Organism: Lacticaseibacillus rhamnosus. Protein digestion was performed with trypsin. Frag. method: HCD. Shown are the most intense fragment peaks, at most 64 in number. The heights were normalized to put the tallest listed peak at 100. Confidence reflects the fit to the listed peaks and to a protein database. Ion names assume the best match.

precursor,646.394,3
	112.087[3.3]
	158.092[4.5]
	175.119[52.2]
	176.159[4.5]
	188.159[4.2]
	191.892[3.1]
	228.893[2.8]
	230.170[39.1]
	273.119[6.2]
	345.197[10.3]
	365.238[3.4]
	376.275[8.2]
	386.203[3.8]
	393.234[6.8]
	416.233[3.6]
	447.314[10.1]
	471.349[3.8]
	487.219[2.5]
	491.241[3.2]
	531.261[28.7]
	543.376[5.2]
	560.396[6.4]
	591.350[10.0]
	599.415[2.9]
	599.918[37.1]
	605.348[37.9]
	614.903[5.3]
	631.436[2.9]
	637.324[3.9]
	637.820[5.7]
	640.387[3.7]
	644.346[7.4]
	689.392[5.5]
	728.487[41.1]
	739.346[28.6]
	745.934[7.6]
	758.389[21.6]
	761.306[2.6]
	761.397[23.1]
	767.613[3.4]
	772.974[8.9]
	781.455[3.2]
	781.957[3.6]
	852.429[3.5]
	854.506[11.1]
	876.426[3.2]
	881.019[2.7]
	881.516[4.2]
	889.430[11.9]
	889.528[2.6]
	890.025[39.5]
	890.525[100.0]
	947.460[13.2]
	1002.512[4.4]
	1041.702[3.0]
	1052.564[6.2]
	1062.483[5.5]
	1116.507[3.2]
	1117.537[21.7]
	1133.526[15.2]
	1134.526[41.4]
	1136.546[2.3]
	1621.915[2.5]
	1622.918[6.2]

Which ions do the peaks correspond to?
728.487 [y5] | 230.170 [tag ion] | 605.348 [b7^2] | 599.918 [y7^2] | 739.346 [b5] | 447.314 [y2] | 772.974 [y11^2] | 376.275 [y1] | 745.934 [b10^2] | 393.234 [b1] | 560.396 [y3] | 689.392 [b9^2] | 543.376 [y6^2] | 640.387 [p-18^3] | 781.957 [b11^2 isotope] | 852.429 [b6] | 365.238 [a1] | 781.455 [b11^2] | 631.436 [y4]

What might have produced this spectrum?
[+229.1629]-YSGSDLK[+229.1629]PAIAK[+229.1629]
Posterior probability: 99%
Further peaks fit a co-eluting peptide: [+229.1629]-DADINMLDR [z=2] - 175.119 [y1] | 416.233 [b2] | 531.261 [b3] | 644.346 [b4] | 758.389 [b5] | 761.397 [y6] | 876.426 [y7] | 889.430 [b6] | 947.460 [y8] | 1002.512 [b7] | 1117.537 [b8]